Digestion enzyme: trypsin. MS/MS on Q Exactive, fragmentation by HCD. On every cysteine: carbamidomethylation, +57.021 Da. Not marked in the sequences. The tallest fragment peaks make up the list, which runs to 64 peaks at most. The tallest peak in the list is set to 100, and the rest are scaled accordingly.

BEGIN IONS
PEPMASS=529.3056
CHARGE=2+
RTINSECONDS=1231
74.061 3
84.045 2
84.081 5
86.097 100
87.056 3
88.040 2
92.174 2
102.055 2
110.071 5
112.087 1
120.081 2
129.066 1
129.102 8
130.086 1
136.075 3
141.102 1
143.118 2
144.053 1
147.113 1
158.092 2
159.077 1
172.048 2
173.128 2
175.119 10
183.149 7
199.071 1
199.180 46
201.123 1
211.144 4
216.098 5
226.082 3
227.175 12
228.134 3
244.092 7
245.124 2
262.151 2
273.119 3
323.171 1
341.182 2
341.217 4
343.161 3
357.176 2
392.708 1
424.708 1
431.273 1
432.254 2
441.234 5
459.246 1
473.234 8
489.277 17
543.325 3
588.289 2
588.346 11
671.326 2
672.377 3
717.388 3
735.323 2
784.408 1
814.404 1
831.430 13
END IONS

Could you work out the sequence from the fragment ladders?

For the precursor at m/z 529.3056 in charge state 2+, the neutral mass is 1056.597 Da.

y series read C-terminus first; origin at water plus a proton (19.018):
y1 175.119: +156.101 = R
y2 262.151: +87.032 = S
y4 432.254: +170.103 = tentatively A + V, or G + L/I, order unknown
y5 489.277: +57.023 = G
y6 588.346: +99.069 = V
y7 717.388: +129.042 = E
y8 831.430: +114.042 = N
Step from the final y ion to the whole peptide (MH+): 226.17 = tentatively L/I + L/I

b series | from N-terminus | start H+ (1.007):
b2 227.175: +226.168 = tentatively L/I + L/I
b3 341.217: +114.042 = N

The steps fix <gap 226.168>NEVG<gap 170.103>SR, where a mass stands for residues that they leave open.

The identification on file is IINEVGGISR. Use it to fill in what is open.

226.168: II, 226.168 by calculation
170.103: GI, 170.106 by calculation
The whole peptide comes to 1056.593 Da, against 1056.597 measured.

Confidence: confident, 99%
Explained peaks: 175.119 = y1, 262.151 = y2, 432.254 = y4, 489.277 = y5, 588.346 = y6, 717.388 = y7, 831.430 = y8, 227.175 = b2, 341.217 = b3, 158.092 = y1-17, 245.124 = y2-17, 814.404 = y8-17, 199.180 = a2, 173.128 = int IS-28, 201.123 = int IS, 216.098 = int NE-28, 226.082 = int NE-18, 228.134 = int IN, 244.092 = int NE, 343.161 = int NEV, 357.176 = int INE, 84.045 = imm(E-18), 86.097 = imm(L/I), 87.056 = imm(N), 102.055 = imm(E), 112.087 = imm(R-17)